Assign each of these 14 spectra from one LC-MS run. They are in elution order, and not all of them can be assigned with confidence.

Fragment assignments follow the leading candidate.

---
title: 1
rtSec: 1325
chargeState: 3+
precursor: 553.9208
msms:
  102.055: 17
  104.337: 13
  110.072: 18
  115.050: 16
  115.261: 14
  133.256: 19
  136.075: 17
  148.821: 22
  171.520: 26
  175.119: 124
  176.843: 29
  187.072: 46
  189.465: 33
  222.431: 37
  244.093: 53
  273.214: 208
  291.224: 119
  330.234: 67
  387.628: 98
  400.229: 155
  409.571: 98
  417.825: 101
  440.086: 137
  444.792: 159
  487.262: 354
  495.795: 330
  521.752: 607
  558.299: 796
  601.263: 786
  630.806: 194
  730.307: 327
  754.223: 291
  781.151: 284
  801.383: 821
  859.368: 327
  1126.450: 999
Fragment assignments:
  801.383 y8
  558.299 y5
  601.263 b2
  487.262 y4
  730.307 b3
  400.229 y3
  175.119 y1
  244.093 internal GGE
  187.072 internal GE
  102.055 imm(E)
  136.075 imm(Y)
  115.050 internal GG
Candidates, best first:
1) [TMT6plex]-Y[Phospho]QEQGGEASPQR selected as M+1 (99%)
Modified residues: a TMT 6/10/11-plex tag on the N-terminus and phosphorylation on Y1 | Share of listed intensity explained: 45%

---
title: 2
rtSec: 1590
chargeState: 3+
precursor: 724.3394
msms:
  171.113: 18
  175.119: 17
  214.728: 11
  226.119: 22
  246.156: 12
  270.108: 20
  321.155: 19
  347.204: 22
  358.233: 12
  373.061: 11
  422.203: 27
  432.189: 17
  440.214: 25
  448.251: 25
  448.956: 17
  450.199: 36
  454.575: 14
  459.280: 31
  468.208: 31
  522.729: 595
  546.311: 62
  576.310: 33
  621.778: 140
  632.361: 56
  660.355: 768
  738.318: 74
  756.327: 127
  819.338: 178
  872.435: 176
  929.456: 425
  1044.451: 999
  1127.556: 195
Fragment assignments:
  1044.451 y8
  660.355 b4
  522.729 y8^2
  929.456 b7
  1127.556 b9
  819.338 y6
  872.435 b6
  621.778 y10^2
  756.327 y13^2
  546.311 b3
  632.361 a4
  576.310 y5
  459.280 b2
  468.208 internal PN[Deamidated]GPT
  448.251 y4
  347.204 y3
  226.119 internal PQ
  270.108 internal PN[Deamidated]G
  175.119 y1
  358.233 b1
  246.156 y2
Candidates, best first:
1) [TMT6plex]-QTSNPN[Deamidated]GPTPQY[Phospho]QTTAR (90%)
Modified residues: a TMT 6/10/11-plex tag on the N-terminus, deamidation on N6 and phosphorylation on Y12 | Error: +3.2 ppm | Share of listed intensity explained: 94%

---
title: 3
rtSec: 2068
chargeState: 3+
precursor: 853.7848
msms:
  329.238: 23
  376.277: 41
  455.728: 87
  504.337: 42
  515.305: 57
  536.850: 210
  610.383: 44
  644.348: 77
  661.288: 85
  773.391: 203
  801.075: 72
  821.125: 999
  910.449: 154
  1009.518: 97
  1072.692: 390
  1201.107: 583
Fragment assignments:
  1072.692 y5
  536.850 y5^2
  773.391 b5
  910.449 b6
  1009.518 b7
  455.728 b6^2
  661.288 b9-18^2
  644.348 b4
  515.305 b3
  610.383 y6^2
  504.337 y2
  376.277 y1
  329.238 b1
Candidates, best first:
1) [TMT6plex]-VGEEEHVY[Phospho]SFPNK[TMT6plex]QK[TMT6plex] selected as M+1 (60%)
2) [TMT6plex]-VGEEEHVYS[Phospho]FPNK[TMT6plex]QK[TMT6plex] selected as M+1 (40%)
Positional isomers that this scan does not fully resolve.

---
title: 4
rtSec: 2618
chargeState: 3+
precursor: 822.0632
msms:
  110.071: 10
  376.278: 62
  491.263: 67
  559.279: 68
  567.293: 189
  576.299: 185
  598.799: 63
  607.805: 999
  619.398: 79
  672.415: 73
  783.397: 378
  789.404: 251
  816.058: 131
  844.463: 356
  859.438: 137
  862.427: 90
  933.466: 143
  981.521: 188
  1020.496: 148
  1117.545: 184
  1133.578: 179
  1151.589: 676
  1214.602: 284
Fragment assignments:
  607.805 y9^2
  1151.589 b9-98
  844.463 b6
  1214.602 y9
  981.521 b7
  576.299 b9-98^2
  1117.545 y8
  1020.496 y7
  933.466 y6
  862.427 y5
  619.398 y4
  672.415 b4
  559.279 y8^2
  491.263 b7^2
  598.799 y9-18^2
  376.278 y1
  110.071 imm(H)
Candidates, best first:
1) [TMT6plex]-LSLEGDHST[Phospho]PPSAY[Phospho]GSVK[TMT6plex] selected as M+1 (75%)
2) [TMT6plex]-LSLEGDHS[Phospho]TPPSAY[Phospho]GSVK[TMT6plex] selected as M+1 (25%)
Positional isomers that this scan does not fully resolve.

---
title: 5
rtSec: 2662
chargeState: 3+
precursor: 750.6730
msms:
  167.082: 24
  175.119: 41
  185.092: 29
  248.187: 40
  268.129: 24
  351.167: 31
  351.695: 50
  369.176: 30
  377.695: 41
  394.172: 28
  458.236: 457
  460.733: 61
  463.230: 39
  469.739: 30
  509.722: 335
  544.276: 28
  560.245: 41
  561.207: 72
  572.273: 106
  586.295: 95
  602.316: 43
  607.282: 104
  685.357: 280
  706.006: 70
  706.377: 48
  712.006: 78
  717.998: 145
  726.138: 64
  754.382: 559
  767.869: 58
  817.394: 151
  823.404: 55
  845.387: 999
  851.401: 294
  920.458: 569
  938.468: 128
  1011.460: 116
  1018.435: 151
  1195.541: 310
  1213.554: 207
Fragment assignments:
  845.387 b4
  920.458 y9-98
  754.382 y7
  458.236 y4
  509.722 y9^2
  685.357 b3
  1213.554 b8-18
  1018.435 y9
  817.394 a4
  1011.460 b6-18
  572.273 b2
  586.295 y5
  561.207 internal PS[Phospho]PAQ
  460.733 y9-98^2
  823.404 y8-98
  175.119 y1
  560.245 y10^2
  377.695 y7^2
  185.092 internal PS
  544.276 a2
  167.082 internal PS-18
Candidates, best first:
1) [TMT6plex]-Y[Phospho]VLC[Carbamidomethyl]PSTTPS[Phospho]PAQPADR selected as M+1 (95%)
Modified residues: a TMT 6/10/11-plex tag on the N-terminus, phosphorylation on Y1, carbamidomethylation on C4 and phosphorylation on S10 | Share of listed intensity explained: 73%

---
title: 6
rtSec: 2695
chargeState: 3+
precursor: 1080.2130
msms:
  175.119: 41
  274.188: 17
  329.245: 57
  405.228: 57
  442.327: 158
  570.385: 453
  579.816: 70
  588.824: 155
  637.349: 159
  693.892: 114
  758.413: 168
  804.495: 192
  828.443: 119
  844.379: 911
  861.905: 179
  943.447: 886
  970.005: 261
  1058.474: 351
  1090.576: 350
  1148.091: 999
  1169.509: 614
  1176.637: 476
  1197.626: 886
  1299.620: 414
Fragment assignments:
  1148.091 b20^2
  844.379 y6
  943.447 y7
  1197.626 b21^2
  1169.509 y9-17
  1176.637 b10
  570.385 b3
  1299.620 y10
  1058.474 y8
  1090.576 b19^2
  970.005 b17^2
  804.495 b5
  861.905 y14^2
  758.413 b13^2
  637.349 b11^2
  442.327 b2
  588.824 b10^2
  828.443 b15-18^2
  693.892 b12^2
  579.816 b10-18^2
  405.228 y3
  175.119 y1
  274.188 y2
Candidates, best first:
1) [TMT6plex]-VIQPHGGGSNPLEGTQHLQDVPY[Phospho]VMVR selected as M+1 (99%)
Modified residues: a TMT 6/10/11-plex tag on the N-terminus and phosphorylation on Y23 | Share of listed intensity explained: 99%

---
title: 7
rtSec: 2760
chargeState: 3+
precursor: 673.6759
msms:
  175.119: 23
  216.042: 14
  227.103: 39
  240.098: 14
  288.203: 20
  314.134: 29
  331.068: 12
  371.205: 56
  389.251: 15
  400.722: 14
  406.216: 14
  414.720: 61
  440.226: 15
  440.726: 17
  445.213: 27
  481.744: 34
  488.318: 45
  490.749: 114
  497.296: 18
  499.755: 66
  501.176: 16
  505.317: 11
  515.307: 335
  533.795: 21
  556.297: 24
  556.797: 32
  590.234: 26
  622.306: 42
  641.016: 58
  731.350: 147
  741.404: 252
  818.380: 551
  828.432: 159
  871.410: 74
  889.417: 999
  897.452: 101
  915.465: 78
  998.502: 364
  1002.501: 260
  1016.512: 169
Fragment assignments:
  889.417 y7
  818.380 y6
  998.502 b8-18
  515.307 b3
  1002.501 y8
  741.404 b5
  1016.512 b8
  828.432 b6
  731.350 y5
  897.452 b7-18
  915.465 b7
  871.410 y7-18
  488.318 y4
  227.103 internal PE
  314.134 internal PES
  445.213 y7^2
  175.119 y1
  288.203 y2
  497.296 b3-18
  501.176 internal ASY[Phospho]V
  389.251 y3
  216.042 imm(Y(ph))
  331.068 internal SY[Phospho]
Candidates, best first:
1) [TMT6plex]-SPTPESSTIASY[Phospho]VTLR selected as M+1 (99%)
Modified residues: a TMT 6/10/11-plex tag on the N-terminus and phosphorylation on Y12 | Share of listed intensity explained: 86%

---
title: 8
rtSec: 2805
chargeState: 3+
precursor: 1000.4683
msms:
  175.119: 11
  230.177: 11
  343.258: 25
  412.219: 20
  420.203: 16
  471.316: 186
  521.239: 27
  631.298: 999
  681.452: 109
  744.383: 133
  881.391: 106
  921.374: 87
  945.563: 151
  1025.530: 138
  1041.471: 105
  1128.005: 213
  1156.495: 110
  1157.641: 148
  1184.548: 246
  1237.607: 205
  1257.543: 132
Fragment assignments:
  631.298 y5
  1184.548 b18^2
  1128.005 b17^2
  471.316 b2
  945.563 b6
  1157.641 b8
  744.383 y6
  1257.543 y10
  1156.495 y9
  681.452 b4
  1041.471 y8
  921.374 y15^2
  521.239 y8^2
  343.258 b1
  420.203 y3
  175.119 y1
Candidates, best first:
1) [TMT6plex]-LQPIYTPN[Deamidated]GGINY[Phospho]TDC[Carbamidomethyl]HIPNNMR selected as M+1 (90%)
Modified residues: a TMT 6/10/11-plex tag on the N-terminus, deamidation on N8, phosphorylation on Y13 and carbamidomethylation on C16 | Share of listed intensity explained: 85%

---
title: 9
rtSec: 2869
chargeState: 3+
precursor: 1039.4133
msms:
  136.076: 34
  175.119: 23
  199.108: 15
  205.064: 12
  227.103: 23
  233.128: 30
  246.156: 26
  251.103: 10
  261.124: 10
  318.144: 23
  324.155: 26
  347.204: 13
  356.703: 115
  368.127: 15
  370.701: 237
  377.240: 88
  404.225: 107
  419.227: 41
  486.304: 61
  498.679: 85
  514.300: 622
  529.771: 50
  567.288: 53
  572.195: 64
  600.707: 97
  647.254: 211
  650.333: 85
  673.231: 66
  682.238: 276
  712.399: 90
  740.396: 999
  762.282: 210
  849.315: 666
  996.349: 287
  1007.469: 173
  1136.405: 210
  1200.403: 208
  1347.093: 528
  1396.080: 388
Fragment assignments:
  849.315 y7
  996.349 y8
  647.254 y5
  762.282 y6
  404.225 y4
  498.679 y8^2
  136.076 imm(Y)
  246.156 y2
  175.119 y1
  347.204 y3
Candidates, best first:
1) [TMT6plex]-EDDQRSMGYDDLDYGMM[Oxidation]SDY[Phospho]GTAR (45%)
2) [TMT6plex]-EDDQRSM[Oxidation]GYDDLDYGMMSDY[Phospho]GTAR (25%)
3) [TMT6plex]-EDDQRSMGYDDLDYGM[Oxidation]MSDY[Phospho]GTAR (15%)
Positional isomers that this scan does not fully resolve.

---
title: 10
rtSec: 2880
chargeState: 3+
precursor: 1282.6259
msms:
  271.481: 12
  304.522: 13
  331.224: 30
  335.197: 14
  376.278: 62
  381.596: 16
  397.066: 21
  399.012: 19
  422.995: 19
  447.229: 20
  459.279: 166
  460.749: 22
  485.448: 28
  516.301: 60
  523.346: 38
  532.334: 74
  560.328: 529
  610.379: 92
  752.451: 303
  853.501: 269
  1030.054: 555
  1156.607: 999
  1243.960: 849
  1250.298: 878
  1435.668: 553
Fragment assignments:
  1156.607 b20-98^2
  1030.054 b17^2
  1435.668 y10
  560.328 b3
  752.451 y5
  853.501 b6
  459.279 b2
  610.379 y3
  532.334 a3
  376.278 y1
  523.346 y2
  331.224 b1
Candidates, best first:
1) [TMT6plex]-TQTPPVSPAPQPTEERLPSS[Phospho]PVY[Phospho]EDAASFK[TMT6plex] selected as M+1 (75%)
2) [TMT6plex]-TQTPPVS[Phospho]PAPQPTEERLPSSPVY[Phospho]EDAASFK[TMT6plex] selected as M+1 (10%)
Positional isomers that this scan does not fully resolve.

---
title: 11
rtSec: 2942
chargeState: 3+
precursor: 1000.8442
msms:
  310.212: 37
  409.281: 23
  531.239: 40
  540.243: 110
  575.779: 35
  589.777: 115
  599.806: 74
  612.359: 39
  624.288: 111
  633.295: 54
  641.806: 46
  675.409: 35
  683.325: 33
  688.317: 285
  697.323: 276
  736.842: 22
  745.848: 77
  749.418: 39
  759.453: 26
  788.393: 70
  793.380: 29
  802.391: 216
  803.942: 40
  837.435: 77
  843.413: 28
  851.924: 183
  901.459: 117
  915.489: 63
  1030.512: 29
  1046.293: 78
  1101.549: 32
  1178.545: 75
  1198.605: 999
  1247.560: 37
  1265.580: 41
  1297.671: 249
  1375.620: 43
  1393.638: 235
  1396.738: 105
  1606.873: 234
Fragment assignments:
  1198.605 y10
  688.317 b10-18^2
  697.323 b10^2
  1297.671 y11
  1393.638 b10
  1606.873 y14
  802.391 b12^2
  851.924 b13^2
  901.459 b14^2
  589.777 b8^2
  624.288 b9-18^2
  540.243 b7^2
  1396.738 y12
  745.848 b11^2
  1178.545 b8
  599.806 y10^2
  915.489 y7
  633.295 b9^2
  1375.620 b10-18
  1265.580 b9
  531.239 b7-18^2
  803.942 y14^2
  612.359 b4
  749.418 b5
  1247.560 b9-18
  310.212 internal PLV
  1101.549 y9
  793.380 b12-18^2
  1030.512 y8
  843.413 b13-17^2
  409.281 internal PLVV
  736.842 b11-18^2
Candidates, best first:
1) [TMT6plex]-LPGDHSY[Phospho]VSQPLVVPADQQLEIER selected as M+1 (99%)
Modified residues: a TMT 6/10/11-plex tag on the N-terminus and phosphorylation on Y7 | Share of listed intensity explained: 91%

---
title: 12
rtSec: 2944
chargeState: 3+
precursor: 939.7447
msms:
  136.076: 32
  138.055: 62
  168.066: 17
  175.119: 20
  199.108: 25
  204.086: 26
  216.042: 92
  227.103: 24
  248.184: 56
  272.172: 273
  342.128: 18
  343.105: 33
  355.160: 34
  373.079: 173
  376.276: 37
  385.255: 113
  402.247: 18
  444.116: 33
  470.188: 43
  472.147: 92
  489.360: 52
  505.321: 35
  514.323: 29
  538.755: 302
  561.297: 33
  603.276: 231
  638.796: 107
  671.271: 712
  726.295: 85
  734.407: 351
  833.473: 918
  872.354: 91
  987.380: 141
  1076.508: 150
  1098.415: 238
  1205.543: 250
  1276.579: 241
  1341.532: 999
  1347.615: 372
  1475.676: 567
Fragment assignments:
  1341.532 y10
  833.473 b6
  671.271 y10^2
  1475.676 b11
  1347.615 b10
  734.407 b5
  272.172 y2
  1205.543 b8
  1276.579 b9
  1098.415 y8-17
  373.079 internal Y[Phospho]E
  1076.508 b7
  987.380 y7
  385.255 y3
  472.147 internal VY[Phospho]E
  216.042 imm(Y(ph))
  872.354 y6
  470.188 internal PEQD
  355.160 internal QPE
  343.105 internal VY[Phospho]
  444.116 internal Y[Phospho]EA
  136.076 imm(Y)
  514.323 b3
  199.108 internal PE-28
  227.103 internal PE
  175.119 y1
Candidates, best first:
1) [TMT6plex]-VGQGYVY[Phospho]EAAQPEQDEY[Phospho]DIPR selected as M+1 (99%)
Modified residues: a TMT 6/10/11-plex tag on the N-terminus, phosphorylation on Y7 and phosphorylation on Y17 | Share of listed intensity explained: 85%

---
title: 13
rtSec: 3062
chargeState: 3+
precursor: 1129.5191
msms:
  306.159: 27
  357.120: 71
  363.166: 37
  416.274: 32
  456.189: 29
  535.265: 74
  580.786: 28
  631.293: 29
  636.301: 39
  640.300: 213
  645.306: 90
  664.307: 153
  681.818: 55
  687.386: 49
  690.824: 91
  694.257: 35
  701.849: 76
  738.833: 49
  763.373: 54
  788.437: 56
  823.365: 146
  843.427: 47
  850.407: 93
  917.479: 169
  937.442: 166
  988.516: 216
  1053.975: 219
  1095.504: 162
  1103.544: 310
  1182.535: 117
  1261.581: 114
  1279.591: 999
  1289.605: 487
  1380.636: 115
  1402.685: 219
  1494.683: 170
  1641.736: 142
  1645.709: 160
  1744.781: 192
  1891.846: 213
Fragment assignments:
  1279.591 y12
  1289.605 b11
  1103.544 b9
  1402.685 b12
  988.516 b8
  1891.846 b15
  640.300 y12^2
  1744.781 b14
  1494.683 y14
  917.479 b7
  937.442 y8
  1095.504 y10
  1645.709 b13
  664.307 y5
  1641.736 y15
  1182.535 y11
  1380.636 y13
  1261.581 y12-18
  850.407 y7
  690.824 y13^2
  535.265 y4
  357.120 internal LY[Phospho]
  788.437 b6
  681.818 y13-18^2
  763.373 y6
  687.386 b5
  738.833 y14-18^2
  363.166 internal FNT
  416.274 b2
  631.293 y12-18^2
  456.189 internal LY[Phospho]V
  306.159 y2
Candidates, best first:
1) [TMT6plex]-VSPSSTEADGELY[Phospho]VFNTPSGTSSVETQMR selected as M+1 (99%)
Modified residues: a TMT 6/10/11-plex tag on the N-terminus and phosphorylation on Y13 | Share of listed intensity explained: 88%

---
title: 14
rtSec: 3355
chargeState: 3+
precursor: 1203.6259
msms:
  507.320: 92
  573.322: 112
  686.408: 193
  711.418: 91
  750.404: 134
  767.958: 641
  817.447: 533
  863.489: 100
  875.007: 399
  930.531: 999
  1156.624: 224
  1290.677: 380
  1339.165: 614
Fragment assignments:
  930.531 b6
  767.958 y9^2
  1339.165 y19^2
  817.447 b5
  875.007 y11^2
  1156.624 b8
  686.408 b4
  750.404 y4
  573.322 b3
  863.489 y5
  507.320 y2
  711.418 y8^2
Candidates, best first:
1) [TMT6plex]-QTNLMLPESTVY[Phospho]GDVDLSNK[TMT6plex]INEMK[TMT6plex] selected as M+2 (60%)
2) [TMT6plex]-QTNLMLPEST[Phospho]VYGDVDLSNK[TMT6plex]INEMK[TMT6plex] selected as M+2 (15%)
3) [TMT6plex]-QTNLMLPES[Phospho]TVYGDVDLSNK[TMT6plex]INEMK[TMT6plex] selected as M+2 (10%)
Positional isomers that this scan does not fully resolve.

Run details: The sample analysed here came from Homo sapiens. Cells lysed in denaturing buffer, reduced/alkylated, trypsin digested, desalted; anti-phosphotyrosine (pY-1000) immunoprecipitation, TMT labelling, IMAC enrichment; nanoLC-MS/MS on Q Exactive HF-X with TMT quantification. Conditions of this sample: material: KRAS G12C lung cancer cell lines; genotype: KRAS G12C; extract: phosphotyrosine peptide enrichment (anti-pY-1000 and IMAC). Digestion of the proteins employed trypsin.